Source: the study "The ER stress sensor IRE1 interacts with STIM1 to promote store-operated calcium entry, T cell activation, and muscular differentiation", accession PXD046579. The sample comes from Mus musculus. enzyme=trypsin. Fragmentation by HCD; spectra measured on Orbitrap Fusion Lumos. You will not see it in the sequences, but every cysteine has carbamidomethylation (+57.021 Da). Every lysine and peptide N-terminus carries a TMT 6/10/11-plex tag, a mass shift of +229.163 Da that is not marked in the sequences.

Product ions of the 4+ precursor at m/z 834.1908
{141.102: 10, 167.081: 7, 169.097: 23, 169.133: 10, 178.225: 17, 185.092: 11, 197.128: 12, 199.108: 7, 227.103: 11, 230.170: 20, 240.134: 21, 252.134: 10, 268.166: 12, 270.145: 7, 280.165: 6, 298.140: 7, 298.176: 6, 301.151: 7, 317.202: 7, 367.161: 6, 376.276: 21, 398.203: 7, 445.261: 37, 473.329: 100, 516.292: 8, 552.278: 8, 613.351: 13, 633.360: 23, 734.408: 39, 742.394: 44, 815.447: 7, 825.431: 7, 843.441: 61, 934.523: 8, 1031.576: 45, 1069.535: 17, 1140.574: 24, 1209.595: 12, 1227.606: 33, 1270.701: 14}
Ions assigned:
m/z 376.276: y(1)
m/z 473.329: y(2)
m/z 633.360: y(3)
m/z 734.408: y(4)
m/z 934.523: y(6)
m/z 1031.576: y(7)
m/z 516.292: y(7)(2+)
m/z 1270.701: y(10)
m/z 317.202: b(1)
m/z 445.261: b(2)
m/z 613.351: b(4)
m/z 742.394: b(5)
m/z 843.441: b(6)
m/z 1069.535: b(8)
m/z 1140.574: b(9)
m/z 1227.606: b(10)
m/z 825.431: b(6)-18
m/z 1209.595: b(10)-18
m/z 815.447: a(6)
m/z 141.102: PA-28 internal
m/z 167.081: SP-18 internal
m/z 169.097: PA internal
m/z 169.133: PV-28 internal
m/z 185.092: SP internal
m/z 197.128: PV internal
m/z 199.108: TP internal
m/z 227.103: PE internal
m/z 240.134: APA internal
m/z 252.134: PAT-18 internal
m/z 268.166: PVA internal
m/z 270.145: PAT internal
m/z 280.165: TPV-18 internal
m/z 298.140: PAE internal
m/z 298.176: TPV internal
m/z 301.151: ATQ internal
m/z 398.203: PATQ internal
m/z 230.170: cleaved tag
Proposed peptide: SQPAETPEASPATQATPVAPAAPSITCPK
P(correct): 99%
Mods: only the fixed ones
Mass error: +0.4 ppm
Matched intensity: 96%
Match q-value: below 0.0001
Source protein: Procollagen C-endopeptidase enhancer 1 (Pcolce, Q61398)
Protein positions: 315-343
Observed mass: 3332.734 Da